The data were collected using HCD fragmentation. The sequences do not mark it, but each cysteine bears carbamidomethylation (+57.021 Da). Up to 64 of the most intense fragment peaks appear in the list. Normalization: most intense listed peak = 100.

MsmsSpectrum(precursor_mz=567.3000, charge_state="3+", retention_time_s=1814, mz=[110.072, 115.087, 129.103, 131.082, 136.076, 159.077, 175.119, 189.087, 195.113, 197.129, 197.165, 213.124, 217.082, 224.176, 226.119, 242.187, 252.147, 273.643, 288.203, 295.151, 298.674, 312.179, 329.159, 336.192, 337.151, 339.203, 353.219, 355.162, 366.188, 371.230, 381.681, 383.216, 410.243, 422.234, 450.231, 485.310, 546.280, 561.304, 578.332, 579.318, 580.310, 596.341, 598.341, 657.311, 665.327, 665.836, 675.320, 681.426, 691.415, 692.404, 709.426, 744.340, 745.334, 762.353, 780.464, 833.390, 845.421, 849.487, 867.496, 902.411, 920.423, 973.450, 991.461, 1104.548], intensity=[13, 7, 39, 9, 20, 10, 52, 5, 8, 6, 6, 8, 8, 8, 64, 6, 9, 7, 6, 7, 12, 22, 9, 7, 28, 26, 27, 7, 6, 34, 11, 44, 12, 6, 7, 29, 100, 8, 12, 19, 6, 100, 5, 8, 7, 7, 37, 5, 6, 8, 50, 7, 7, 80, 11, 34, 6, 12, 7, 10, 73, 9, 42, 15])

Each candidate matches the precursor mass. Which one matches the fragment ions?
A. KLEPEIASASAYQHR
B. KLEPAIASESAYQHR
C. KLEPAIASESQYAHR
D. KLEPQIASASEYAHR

D
Matched b and y ion counts: 5 for A, 5 for B, 8 for C and 20 for D.

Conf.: confident, 99%
Annotation: {"immonium H": 110.072, "int. AS-CO": 131.082, "immonium Y": 136.076, "int. AS": 159.077, "y1": 175.119, "int. SE-CO": 189.087, "int. SE": 217.082, "b2-H2O": 224.176, "int. PQ": 226.119, "b2": 242.187, "y4++": 273.643, "y2-NH3": 295.151, "b5++": 298.674, "y2": 312.179, "y5-H2O++": 329.159, "int. EPQ-H2O": 337.151, "int. PQI": 339.203, "b3-H2O": 353.219, "int. EPQ": 355.162, "y3-NH3": 366.188, "b3": 371.230, "y6++": 381.681, "y3": 383.216, "int. PQIA": 410.243, "y4": 546.280, "b5-H2O": 578.332, "b5-NH3": 579.318, "b5": 596.341, "y5-H2O": 657.311, "y12++": 665.327, "y5": 675.320, "a6": 681.426, "b6-H2O": 691.415, "b6-NH3": 692.404, "b6": 709.426, "y6-H2O": 744.340, "y6-NH3": 745.334, "y6": 762.353, "b7": 780.464, "y7": 833.390, "b8-H2O": 849.487, "b8": 867.496, "y8-H2O": 902.411, "y8": 920.423, "y9-H2O": 973.450, "y9": 991.461, "y10": 1104.548}